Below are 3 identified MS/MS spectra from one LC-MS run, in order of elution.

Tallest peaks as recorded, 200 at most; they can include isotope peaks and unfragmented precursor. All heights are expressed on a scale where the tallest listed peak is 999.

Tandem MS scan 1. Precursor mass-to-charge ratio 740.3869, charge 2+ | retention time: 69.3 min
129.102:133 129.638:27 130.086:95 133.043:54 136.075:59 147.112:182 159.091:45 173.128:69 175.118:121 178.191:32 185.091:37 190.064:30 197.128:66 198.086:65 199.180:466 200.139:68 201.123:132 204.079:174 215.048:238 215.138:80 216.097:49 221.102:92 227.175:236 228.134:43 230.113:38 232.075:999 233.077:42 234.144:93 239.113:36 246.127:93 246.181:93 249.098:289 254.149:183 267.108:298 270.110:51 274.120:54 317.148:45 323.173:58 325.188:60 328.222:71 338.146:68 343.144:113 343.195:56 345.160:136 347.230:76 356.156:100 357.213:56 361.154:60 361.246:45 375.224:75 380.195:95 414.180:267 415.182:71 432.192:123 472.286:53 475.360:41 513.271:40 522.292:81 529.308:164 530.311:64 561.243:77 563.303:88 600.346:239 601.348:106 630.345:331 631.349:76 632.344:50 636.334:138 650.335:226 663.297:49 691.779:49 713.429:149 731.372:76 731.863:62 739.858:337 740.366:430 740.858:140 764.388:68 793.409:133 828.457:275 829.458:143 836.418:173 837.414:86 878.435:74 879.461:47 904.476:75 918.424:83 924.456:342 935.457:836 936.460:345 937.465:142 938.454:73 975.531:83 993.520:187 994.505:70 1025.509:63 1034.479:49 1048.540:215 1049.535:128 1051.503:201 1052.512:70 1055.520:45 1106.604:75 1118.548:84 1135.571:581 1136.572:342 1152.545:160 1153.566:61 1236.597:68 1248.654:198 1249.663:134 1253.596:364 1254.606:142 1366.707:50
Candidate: ILTTNTWSSELSK, very strong
Modified residues: none; Precursor mass error: -1.6 ppm; Explained intensity: 20%; Cleavages seen: 9 of 12; Taxon: Homo sapiens
Explained peaks: 147.11 (y1 +K), 234.14 (y2 +S), 347.23 (y3 +L), 563.30 (y5 +SE), 650.34 (y6 +S), 836.42 (y7 +W), 1051.50 (y9 +NT), 1152.55 (y10 +T), 1253.60 (y11 +T), 227.18 (b2 +IL), 328.22 (b3 +T), 129.10 (y1-H2O), 130.09 (y1-NH3), 1034.48 (y9-NH3), 199.18 (a2), 731.37 (precursor-H2O 2+), 731.86 (precursor-NH3 2+), 159.09 (immonium W), 837.41 (y7 isotope), 1052.51 (y9 isotope), 1254.61 (y11 isotope)
Likely also present: AC(+57.02)ISIGNQNFEVK, charge 2, m/z 740.37; its peaks: 232.08 (b2), 246.18 (y2), 345.16 (b3), 375.22 (y3), 432.19 (b4), 522.29 (y4), 636.33 (y5), 764.39 (y6), 878.44 (y7), 935.46 (y8), 1048.54 (y9), 1135.57 (y10), 1248.65 (y11)

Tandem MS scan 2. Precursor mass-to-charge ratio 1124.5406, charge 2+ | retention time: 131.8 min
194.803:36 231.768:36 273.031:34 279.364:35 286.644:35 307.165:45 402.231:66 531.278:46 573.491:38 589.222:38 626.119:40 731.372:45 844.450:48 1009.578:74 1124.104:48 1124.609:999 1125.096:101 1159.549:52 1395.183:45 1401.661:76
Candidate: AATFLEDVQNWELAEEGPTK, strong
Modified residues: none; Precursor mass error: -1.3 ppm; Explained intensity: 15%; Cleavages seen: 5 of 19; Taxon: Homo sapiens
Explained peaks: 402.23 (y4), 531.28 (y5 +E), 844.45 (y8 +LAE), 1159.55 (y10 +WE), 1401.66 (y12 +QN)

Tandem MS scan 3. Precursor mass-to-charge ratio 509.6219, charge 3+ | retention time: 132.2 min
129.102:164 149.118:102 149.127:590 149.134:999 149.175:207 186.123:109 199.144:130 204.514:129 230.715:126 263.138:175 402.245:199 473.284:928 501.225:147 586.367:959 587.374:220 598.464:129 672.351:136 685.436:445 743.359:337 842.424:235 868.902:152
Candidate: VQADSLEVVLANLR, strong
Modified residues: none; Precursor mass error: -1.7 ppm; Explained intensity: 54%; Cleavages seen: 6 of 13; Taxon: Homo sapiens
Explained peaks: 402.25 (y3 +NLR), 473.28 (y4 +A), 586.37 (y5 +L), 685.44 (y6 +V), 501.23 (b5), 743.36 (b7 +LE), 842.42 (b8 +V), 199.14 (internal-VV), 587.37 (y5 isotope)

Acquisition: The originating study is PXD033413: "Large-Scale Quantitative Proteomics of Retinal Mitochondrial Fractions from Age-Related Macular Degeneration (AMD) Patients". Source organism: Homo sapiens. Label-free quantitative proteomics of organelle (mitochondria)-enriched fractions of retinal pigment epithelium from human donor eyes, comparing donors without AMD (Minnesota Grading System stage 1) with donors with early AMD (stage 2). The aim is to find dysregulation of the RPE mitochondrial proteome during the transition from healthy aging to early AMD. Sample conditions: material: retinal pigment epithelium, organelle-enriched fraction; clinical group: early AMD (Minnesota Grading System stage 2). The enzyme used for digestion was trypsin. Data acquired on Orbitrap Fusion Lumos.